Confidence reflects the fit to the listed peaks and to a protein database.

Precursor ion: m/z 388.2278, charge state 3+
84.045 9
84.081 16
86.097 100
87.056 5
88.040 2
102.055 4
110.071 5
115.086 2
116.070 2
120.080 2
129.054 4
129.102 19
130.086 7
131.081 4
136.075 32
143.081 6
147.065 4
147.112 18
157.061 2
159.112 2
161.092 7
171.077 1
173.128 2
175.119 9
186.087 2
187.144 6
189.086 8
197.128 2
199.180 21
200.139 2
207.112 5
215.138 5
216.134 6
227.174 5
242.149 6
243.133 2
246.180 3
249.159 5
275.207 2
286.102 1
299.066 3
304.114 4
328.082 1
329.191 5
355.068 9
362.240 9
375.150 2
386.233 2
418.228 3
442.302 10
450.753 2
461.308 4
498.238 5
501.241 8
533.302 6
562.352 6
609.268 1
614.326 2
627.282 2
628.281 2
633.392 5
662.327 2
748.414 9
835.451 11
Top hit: ILTSDATVSKK
Assignment confidence: 0.50
Runners-up: IITSDATVSKK (confidence 0.50)
The sequence fits with Ile and with Leu.
Observed mass: 1161.662 Da
Fragment annotation (top candidate):
m/z 86.097: immonium L/I
m/z 199.180: a2
m/z 129.102: y1-18
m/z 147.112: y1
m/z 84.081: immonium K-17
m/z 835.451: y8
m/z 748.414: y7
m/z 362.240: y3
m/z 189.086: internal TS
m/z 130.086: y1-17
m/z 161.092: internal TS-28
m/z 187.144: internal LT-28
m/z 562.352: y5
m/z 216.134: internal SK
m/z 215.138: internal LT
m/z 227.174: b2
m/z 633.392: y6
m/z 461.308: y4
m/z 304.114: internal TSD
m/z 418.228: y8^2
m/z 197.128: internal LT-18
m/z 88.040: immonium D
m/z 275.207: y2
m/z 375.150: internal TSDA
m/z 171.077: internal TS-18
m/z 286.102: internal TSD-18

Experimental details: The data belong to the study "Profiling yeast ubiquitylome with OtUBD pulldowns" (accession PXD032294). The sample material stems from Saccharomyces cerevisiae. The proteins had been digested by trypsin. The instrument was Q Exactive.